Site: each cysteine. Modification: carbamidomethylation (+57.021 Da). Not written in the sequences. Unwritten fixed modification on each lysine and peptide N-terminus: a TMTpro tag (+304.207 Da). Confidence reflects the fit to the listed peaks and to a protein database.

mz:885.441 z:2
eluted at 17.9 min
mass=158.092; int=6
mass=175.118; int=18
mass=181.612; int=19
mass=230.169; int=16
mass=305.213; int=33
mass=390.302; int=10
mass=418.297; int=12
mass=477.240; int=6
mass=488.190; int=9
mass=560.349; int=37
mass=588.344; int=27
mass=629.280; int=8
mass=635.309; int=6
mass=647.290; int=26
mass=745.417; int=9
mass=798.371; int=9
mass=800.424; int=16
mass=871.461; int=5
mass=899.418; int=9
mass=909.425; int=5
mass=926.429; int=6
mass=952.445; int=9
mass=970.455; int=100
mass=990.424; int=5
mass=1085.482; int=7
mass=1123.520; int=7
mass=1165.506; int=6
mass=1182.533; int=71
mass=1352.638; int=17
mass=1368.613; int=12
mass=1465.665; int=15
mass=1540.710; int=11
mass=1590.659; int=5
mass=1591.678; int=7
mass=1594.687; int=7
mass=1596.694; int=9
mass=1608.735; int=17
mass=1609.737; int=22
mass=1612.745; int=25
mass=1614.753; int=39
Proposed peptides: {"PWPDATYGTGSASR": "near certain, 99%"}
Mods: only the fixed ones
Formula: C72[13C]7H117N19[15N]2O25
Calculated mass: 1768.8705 Da
Share of listed intensity explained: 55%
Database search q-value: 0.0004
Observed mass: 1768.867 Da
Residues the ladder does not order: G8-T9, G10-S13
Ion assignments: 158.092 -> y1-NH3; 175.118 -> y1; 305.213 -> tag ion; 477.240 -> y5; 560.349 -> a2; 588.344 -> b2; 635.309 -> y7; 798.371 -> y8; 800.424 -> b4; 871.461 -> b5; 899.418 -> y9; 952.445 -> y10-H2O; 970.455 -> y10; 1085.482 -> y11; 1165.506 -> y12-NH3; 1182.533 -> y12; 1368.613 -> y13

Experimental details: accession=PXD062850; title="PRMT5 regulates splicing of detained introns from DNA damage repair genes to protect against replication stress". The sample was taken from Homo sapiens. Recorded for this sample: material: Merkel cell carcinoma cells. Digestion: trypsin. Setup: Orbitrap Eclipse, HCD.